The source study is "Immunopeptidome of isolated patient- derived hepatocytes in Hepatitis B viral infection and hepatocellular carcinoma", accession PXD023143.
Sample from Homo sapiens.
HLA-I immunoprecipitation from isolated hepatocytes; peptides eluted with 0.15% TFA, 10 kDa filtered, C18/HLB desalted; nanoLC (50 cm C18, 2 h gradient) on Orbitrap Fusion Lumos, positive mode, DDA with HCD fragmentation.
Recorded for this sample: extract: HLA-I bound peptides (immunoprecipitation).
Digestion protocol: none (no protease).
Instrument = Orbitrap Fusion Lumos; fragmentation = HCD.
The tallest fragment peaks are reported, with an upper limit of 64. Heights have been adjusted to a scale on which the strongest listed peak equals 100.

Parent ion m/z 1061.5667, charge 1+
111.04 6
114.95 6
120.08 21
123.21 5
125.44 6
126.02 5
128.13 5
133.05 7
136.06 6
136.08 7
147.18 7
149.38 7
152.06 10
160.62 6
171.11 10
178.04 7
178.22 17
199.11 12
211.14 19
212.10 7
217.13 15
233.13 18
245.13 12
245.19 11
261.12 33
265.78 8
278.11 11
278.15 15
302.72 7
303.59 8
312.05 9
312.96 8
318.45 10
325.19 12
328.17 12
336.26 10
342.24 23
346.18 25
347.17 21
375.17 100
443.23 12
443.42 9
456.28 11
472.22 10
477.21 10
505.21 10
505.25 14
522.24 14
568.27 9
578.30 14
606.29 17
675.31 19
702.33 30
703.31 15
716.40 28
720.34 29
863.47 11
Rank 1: TPFPYNPLI (confidence 99%)
Chemical formula: C53H76N10O13
Share of listed intensity explained: 53%
Cleavages seen: 6 of 8
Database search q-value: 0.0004
Protein match: Nuclear receptor corepressor 2 (NCOR2, Q9Y618)
Location: 2457-2465
Measured neutral mass: 1060.559 Da
Order not shown by the fragments: T1-P2
Peak annotations:
m/z 375.17: int PYN
m/z 702.33: b6-H2O
m/z 720.34: b6
m/z 716.40: y6
m/z 346.18: b3
m/z 342.24: y3
m/z 120.08: imm(F)
m/z 606.29: b5
m/z 703.31: b6-NH3
m/z 578.30: a5
m/z 505.25: int PFPY
m/z 522.24: int FPYN
m/z 443.23: b4
m/z 325.19: int NPL
m/z 199.11: b2
m/z 245.19: y2
m/z 863.47: y7
m/z 456.28: y4
m/z 472.22: int PYNP
m/z 171.11: a2
m/z 136.08: imm(Y)